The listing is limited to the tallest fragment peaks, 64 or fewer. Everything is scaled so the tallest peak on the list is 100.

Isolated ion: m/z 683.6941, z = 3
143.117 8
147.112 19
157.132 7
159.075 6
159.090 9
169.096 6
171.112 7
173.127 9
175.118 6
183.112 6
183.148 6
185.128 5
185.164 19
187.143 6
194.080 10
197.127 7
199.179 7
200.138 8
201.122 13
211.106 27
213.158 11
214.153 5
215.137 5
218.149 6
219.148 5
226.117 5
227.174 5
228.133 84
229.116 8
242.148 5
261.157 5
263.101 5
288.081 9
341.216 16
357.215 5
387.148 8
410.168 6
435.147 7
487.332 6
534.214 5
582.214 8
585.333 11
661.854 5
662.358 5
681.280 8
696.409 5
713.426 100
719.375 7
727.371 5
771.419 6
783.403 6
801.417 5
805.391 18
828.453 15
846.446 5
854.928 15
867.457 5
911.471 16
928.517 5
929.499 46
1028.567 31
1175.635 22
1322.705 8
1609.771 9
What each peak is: 147.11 = y1; 218.15 = y2; 487.33 = y4; 713.43 = y6; 357.22 = y6++; 828.45 = y7; 929.50 = y8; 1028.57 = y9; 1175.64 = y10; 1322.71 = y11; 661.85 = y11++; 719.38 = y12++; 1609.77 = y14; 805.39 = y14++; 854.93 = y15++; 911.47 = y16++; 228.13 = b2; 341.22 = b3; 201.12 = y2-NH3; 211.11 = b2-NH3; 200.14 = a2; 157.13 = LA-CO internal; 185.13 = LA internal; 185.16 = IV-CO internal; 213.16 = IV internal; 214.15 = QI-CO internal; 242.15 = QI internal; 263.10 = DF internal; 288.08 = GDD internal; 387.15 = VGDD internal; 410.17 = DFF internal; 435.15 = GDDF internal; 662.36 = y11++ isotope
What it could be:
* VQIVGDDFFVTN(+0.98)PERLAK (confidence 0.50)
* VQLVGDDFFVTN(+0.98)PERLAK (confidence 0.50)
Leucine and isoleucine cannot be told apart here.

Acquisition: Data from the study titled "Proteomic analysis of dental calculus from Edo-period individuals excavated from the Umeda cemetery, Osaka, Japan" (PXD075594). Sample conditions: organism: Homo sapiens; material: dental calculus (archaeological). The enzyme used for digestion was trypsin. Instrument = Q Exactive Plus; fragmentation = HCD.